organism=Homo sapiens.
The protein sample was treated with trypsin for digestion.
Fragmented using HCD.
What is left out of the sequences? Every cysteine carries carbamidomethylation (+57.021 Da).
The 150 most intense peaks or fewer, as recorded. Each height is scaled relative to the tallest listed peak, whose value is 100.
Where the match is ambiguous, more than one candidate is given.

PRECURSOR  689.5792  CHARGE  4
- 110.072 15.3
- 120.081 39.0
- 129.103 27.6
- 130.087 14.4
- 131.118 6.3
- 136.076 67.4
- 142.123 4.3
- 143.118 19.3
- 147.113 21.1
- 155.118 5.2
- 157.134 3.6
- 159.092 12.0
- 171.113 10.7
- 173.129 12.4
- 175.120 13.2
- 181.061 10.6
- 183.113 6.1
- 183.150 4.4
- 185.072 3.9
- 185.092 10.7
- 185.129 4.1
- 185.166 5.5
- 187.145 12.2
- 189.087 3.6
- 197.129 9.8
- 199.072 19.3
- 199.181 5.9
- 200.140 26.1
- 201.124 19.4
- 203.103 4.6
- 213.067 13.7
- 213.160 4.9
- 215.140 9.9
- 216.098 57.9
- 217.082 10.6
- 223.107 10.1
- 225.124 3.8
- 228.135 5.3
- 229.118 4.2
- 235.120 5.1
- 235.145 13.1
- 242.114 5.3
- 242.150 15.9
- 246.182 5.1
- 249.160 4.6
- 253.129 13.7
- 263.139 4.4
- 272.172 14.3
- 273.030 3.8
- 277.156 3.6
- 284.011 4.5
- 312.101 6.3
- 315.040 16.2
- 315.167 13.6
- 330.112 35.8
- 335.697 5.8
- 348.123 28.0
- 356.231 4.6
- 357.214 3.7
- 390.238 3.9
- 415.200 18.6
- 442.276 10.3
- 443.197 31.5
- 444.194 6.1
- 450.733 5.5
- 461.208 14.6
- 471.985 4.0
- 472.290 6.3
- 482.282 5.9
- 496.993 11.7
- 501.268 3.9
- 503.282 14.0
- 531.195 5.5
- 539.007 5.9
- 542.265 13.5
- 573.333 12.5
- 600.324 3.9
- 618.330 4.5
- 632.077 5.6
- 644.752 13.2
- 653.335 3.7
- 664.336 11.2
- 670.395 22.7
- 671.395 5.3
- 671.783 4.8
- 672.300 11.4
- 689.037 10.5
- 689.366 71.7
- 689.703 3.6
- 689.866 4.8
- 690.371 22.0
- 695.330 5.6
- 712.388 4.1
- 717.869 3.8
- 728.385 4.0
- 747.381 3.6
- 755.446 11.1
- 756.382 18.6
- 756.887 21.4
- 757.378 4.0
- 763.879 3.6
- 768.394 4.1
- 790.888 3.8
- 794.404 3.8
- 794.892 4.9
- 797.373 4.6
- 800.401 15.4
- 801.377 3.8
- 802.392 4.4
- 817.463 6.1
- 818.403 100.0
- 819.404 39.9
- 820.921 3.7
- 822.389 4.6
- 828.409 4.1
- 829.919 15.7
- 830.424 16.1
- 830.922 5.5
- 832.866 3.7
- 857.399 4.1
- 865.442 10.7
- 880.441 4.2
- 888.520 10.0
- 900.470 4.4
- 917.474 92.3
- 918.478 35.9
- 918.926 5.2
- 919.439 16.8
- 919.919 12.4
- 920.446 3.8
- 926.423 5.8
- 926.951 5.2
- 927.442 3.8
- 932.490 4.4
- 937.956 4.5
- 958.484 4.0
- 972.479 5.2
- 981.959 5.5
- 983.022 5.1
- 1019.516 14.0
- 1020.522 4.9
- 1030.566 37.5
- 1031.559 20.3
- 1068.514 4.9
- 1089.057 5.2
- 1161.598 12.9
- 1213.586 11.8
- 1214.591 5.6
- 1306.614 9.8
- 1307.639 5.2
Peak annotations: 147.113 y1 +K | 246.182 y2 +V | 503.282 y4 +EQ | 818.403 y6 +EW | 917.474 y7 +V | 1030.566 y8 +L | 1161.598 y9 +M | 919.919 b15²⁺ | 129.103 y1-H2O | 130.087 y1-NH3 | 356.231 y3-H2O | 357.214 y3-NH3 | 800.401 y6-H2O | 801.377 y6-NH3 | 330.112 internal-ESM-H2O | 348.123 internal-ESM | 415.200 internal-VEW | 461.208 internal-ESML | 110.072 imm H | 120.081 imm F | 136.076 imm Y | 159.092 imm W | 819.404 y6+i | 918.478 y7+i
Candidate peptides:
- RTFGMAEEYHRESMLVEWEQVK: 0.90
Modifications: none | Share of listed intensity explained: 37% | Cleavages seen: 7 of 21